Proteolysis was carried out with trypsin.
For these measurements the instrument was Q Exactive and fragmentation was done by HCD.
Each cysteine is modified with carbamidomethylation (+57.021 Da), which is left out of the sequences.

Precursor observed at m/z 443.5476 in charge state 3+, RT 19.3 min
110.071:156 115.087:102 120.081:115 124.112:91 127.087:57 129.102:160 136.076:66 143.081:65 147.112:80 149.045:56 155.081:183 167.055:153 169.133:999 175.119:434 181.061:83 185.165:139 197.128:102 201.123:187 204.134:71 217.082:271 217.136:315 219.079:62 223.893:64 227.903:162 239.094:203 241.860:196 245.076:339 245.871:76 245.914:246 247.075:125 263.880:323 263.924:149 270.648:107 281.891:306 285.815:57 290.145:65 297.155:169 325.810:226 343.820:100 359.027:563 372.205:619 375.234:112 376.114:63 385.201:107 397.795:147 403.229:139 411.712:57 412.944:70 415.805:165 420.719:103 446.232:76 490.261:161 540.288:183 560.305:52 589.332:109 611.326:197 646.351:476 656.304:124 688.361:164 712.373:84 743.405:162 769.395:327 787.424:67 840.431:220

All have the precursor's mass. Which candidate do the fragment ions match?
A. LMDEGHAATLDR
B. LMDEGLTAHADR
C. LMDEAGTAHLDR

Answer: C
Match counts for b and y ions: 6 for A, 4 for B and 11 for C.

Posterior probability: 0.99
What each peak is: y(1) (175.119), y(7) (769.395), a(2) (217.136), y(8) (840.431), y(5) (611.326), y(4) (540.288), imm(H) (110.071), y(3) (403.229), y(7)^2 (385.201), y(4)^2 (270.648), y(8)^2 (420.719), y(6) (712.373), y(2) (290.145), internal-MDE (376.114), y(8)-18^2 (411.712)